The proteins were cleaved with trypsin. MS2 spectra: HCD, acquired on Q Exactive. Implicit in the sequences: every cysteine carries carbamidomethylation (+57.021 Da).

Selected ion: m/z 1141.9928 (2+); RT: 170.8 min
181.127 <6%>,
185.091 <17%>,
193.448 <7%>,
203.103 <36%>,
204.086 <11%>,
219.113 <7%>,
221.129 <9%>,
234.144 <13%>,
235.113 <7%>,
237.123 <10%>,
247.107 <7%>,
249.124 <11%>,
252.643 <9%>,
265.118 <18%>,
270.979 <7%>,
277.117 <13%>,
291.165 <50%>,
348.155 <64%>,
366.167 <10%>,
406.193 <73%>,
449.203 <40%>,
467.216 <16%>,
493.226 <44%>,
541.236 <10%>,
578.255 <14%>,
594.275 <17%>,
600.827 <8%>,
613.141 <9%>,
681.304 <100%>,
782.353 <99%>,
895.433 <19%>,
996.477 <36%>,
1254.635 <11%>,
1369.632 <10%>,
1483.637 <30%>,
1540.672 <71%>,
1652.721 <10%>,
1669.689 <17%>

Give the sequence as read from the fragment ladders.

A precursor at m/z 1141.9928 with charge 2+ means a neutral mass of 2281.971 Da.

Take water plus a proton (19.018) as the start and read the y series from the C-terminus:
y2 234.144: +215.126 = a gap (could be K + S, in either order)
y3 291.165: +57.021 = G
y4 406.193: +115.028 = perhaps D
y5 493.226: +87.033 = S
y6 594.275: +101.049 = T
y7 681.304: +87.029 = S
y8 782.353: +101.049 = T
y9 895.433: +113.080 = L/I
y10 996.477: +101.044 = T
y ion 1483.637: +487.160 = an open gap
y ion 1540.672: +57.035 = G
The whole peptide (MH+) lies 742.31 above the last y ion, matching an open gap

Beginning at a proton (1.007), read the b ions from the N-terminus:
b2 203.103: +202.096 = a gap (could be A + M, or T + T, in either order)
b3 366.167: +163.064 = Y
b4 467.216: +101.049 = T

b 467.216 plus y 1540.672 differs from the neutral mass plus two protons by 276.10 = a gap (could be E + F, or E + M(+15.99), in either order)

Partial sequence: [202.096]YT[276.10]G[487.160]TLTSTS[115.028]G[215.126]. Each L may be isoleucine.

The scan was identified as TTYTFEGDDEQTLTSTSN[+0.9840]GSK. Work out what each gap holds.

TT weighs 202.095, for the gap of 202.096.
FE weighs 276.111, for the gap of 276.10.
DDEQ weighs 487.155, for the gap of 487.160.
N[+0.9840] weighs 115.027, for the gap of 115.028.
SK weighs 215.127, for the gap of 215.126.
The whole peptide comes to 2281.971 Da, against 2281.971 measured.

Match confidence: 0.99
Assigned peaks:
  185.091 b2-H2O
  203.103 b2
  221.129 internal TF-CO
  234.144 y2
  237.123 internal TY-CO
  247.107 internal TY-H2O
  249.124 internal TF
  265.118 internal TY
  277.117 internal FE
  291.165 y3
  348.155 b3-H2O
  366.167 b3
  406.193 y4
  449.203 b4-H2O
  467.216 b4
  493.226 y5
  594.275 y6
  681.304 y7
  782.353 y8
  895.433 y9
  996.477 y10
  1483.637 y14
  1540.672 y15
  1669.689 y16